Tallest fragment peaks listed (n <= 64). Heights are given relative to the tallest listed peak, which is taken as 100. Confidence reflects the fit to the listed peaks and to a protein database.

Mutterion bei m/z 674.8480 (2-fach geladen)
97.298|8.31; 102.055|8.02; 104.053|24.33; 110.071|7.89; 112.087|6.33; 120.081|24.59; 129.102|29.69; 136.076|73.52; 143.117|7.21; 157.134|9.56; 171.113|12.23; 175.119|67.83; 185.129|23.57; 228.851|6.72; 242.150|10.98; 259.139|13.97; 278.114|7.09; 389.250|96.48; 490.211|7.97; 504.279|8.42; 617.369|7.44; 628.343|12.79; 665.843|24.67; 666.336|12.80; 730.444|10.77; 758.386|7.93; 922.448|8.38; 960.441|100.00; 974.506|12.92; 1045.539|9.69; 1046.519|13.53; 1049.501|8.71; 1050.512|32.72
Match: MSRDELIDLTR
Probability correct: 0.99
Mods: none
Elemental formula: C55H97N17O20S
Explained intensity: 56%
Bond coverage: 7 of 10
Source protein: Lumazine-binding domain protein (CCNA_00889, A0A0H3C5U5)
Residues: 74-84
Precursor neutral mass: 1347.681 Da
Annotated peaks:
102.055,Imm-E
104.053,Imm-M
112.087,Imm-R-NH3
175.119,y1
259.139,y2-NH3
389.250,y3
490.211,b4
504.279,y4
617.369,y5
665.843,p-H2O++
666.336,p-NH3++
730.444,y6
960.441,b8
974.506,y8

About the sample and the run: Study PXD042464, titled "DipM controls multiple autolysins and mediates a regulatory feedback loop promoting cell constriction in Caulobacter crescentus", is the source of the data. In terms of species, the sample is from Caulobacter vibrioides. Conditions of this sample: strain: NA1000 derivative; material: cells; extract: anti-FLAG co-immunoprecipitation after formaldehyde crosslinking. Digest: trypsin. Note that the data were acquired on Q Exactive Plus with HCD fragmentation.